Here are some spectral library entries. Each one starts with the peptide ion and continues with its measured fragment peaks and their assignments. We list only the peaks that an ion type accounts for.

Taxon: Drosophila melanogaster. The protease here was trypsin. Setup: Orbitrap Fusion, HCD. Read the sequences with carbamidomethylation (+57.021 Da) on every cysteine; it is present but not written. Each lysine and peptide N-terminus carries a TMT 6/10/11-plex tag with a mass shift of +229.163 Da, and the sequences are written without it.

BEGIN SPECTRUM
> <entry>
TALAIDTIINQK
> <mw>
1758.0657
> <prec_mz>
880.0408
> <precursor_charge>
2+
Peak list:
	[230.169, 999] <cleaved tag>
	[303.222, 160] <a1>
	[331.217, 365] <b1>
	[374.259, 161] <a2>
	[376.275, 350] <y1>
	[402.254, 644] <b2>
	[487.343, 144] <a3>
	[504.334, 260] <y2>
	[515.339, 698] <b3>
	[558.381, 72] <a4>
	[586.375, 780] <b4>
	[601.350, 69] <y3-NH3>
	[618.376, 551] <y3>
	[699.459, 271] <b5>
	[731.460, 414] <y4>
	[814.486, 692] <b6>
	[844.544, 132] <y5>
	[871.033, 89] <precursor-H2O++>
	[871.522, 135] <precursor-NH3++>
	[897.523, 152] <b7-H2O>
	[915.534, 446] <b7>
	[945.592, 347] <y6>
	[1000.623, 67] <a8>
	[1010.606, 171] <b8-H2O>
	[1028.618, 236] <b8>
	[1060.618, 307] <y7>
	[1141.701, 174] <b9>
	[1173.702, 218] <y8>
	[1244.740, 230] <y9>
	[1255.745, 96] <b10>
	[1357.821, 96] <y10>
	[1428.861, 106] <y11>
END SPECTRUM
Match confidence: 0.99